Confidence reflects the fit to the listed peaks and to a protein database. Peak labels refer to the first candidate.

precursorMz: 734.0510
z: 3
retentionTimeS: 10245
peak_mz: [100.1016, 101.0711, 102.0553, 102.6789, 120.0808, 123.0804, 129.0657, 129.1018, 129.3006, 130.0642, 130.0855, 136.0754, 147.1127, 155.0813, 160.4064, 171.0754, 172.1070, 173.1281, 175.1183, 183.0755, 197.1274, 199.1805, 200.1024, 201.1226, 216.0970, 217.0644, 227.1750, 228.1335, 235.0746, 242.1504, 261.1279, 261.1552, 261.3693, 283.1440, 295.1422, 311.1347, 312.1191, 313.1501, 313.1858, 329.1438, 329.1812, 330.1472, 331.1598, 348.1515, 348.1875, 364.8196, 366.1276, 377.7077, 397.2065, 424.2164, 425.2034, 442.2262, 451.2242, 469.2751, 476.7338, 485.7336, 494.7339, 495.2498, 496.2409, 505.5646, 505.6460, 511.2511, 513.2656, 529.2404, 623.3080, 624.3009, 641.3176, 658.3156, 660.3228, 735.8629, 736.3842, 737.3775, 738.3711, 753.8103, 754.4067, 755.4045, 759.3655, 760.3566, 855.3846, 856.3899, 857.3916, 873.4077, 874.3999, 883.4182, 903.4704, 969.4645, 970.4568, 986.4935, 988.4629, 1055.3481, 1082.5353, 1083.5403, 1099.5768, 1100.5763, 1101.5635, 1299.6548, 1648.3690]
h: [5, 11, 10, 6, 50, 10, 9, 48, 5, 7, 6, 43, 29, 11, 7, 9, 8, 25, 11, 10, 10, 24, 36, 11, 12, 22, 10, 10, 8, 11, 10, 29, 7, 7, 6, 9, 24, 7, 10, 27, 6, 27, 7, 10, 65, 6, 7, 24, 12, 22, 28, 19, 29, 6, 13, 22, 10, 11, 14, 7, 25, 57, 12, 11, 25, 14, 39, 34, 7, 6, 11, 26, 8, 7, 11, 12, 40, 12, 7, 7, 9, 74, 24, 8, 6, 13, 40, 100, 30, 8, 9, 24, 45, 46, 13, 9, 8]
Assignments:
147.1127 → y1
261.1552 → y2
348.1875 → y3
511.2511 → y4
658.3156 → y5
759.3655 → y6
873.4077 → y7
986.4935 → y8
1099.5768 → y9
200.1024 → b2
329.1438 → b3
442.2262 → b4
513.2656 → b5
641.3176 → b6
754.4067 → b7
1101.5635 → b10
129.1018 → y1-H2O
130.0855 → y1-NH3
331.1598 → y3-NH3
856.3899 → y7-NH3
969.4645 → y8-NH3
183.0755 → b2-NH3
311.1347 → b3-H2O
312.1191 → b3-NH3
424.2164 → b4-H2O
425.2034 → b4-NH3
495.2498 → b5-H2O
496.2409 → b5-NH3
623.3080 → b6-H2O
624.3009 → b6-NH3
737.3775 → b7-NH3
970.4568 → b9-H2O
1083.5403 → b10-H2O
101.0711 → a1
172.1070 → a2
173.1281 → SL-CO internal
199.1805 → LI-CO internal
201.1226 → SL internal
216.0970 → NT internal
217.0644 → M[Oxidation]S-H2O internal
227.1750 → LI internal
228.1335 → IN internal
235.0746 → M[Oxidation]S internal
242.1504 → QL internal
261.1279 → LM[Oxidation] internal
313.1858 → IAQ internal
329.1812 → INT internal
102.0553 → E immonium
120.0808 → F immonium
136.0754 → Y immonium
1100.5763 → y9 isotope
Best match: QAEIAQLM[Oxidation]SLIINTFYSNK [confident, 99%]
Modifications: oxidation on M8
Monoisotopic mass: 2199.1246 Da
Explained intensity: 72%
Backbone bonds with an ion: 15 of 18
Precursor neutral mass: 2199.131 Da

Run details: The biological source of the sample is Homo sapiens. The sample: strain: primary erythroid progenitor (CFU-E) cells; material: whole cell lysate; clinical group: healthy donor; treatment: unstimulated, growth factor deprived; method: label-free LC-MS/MS, Q Exactive. The method of fragmentation was HCD.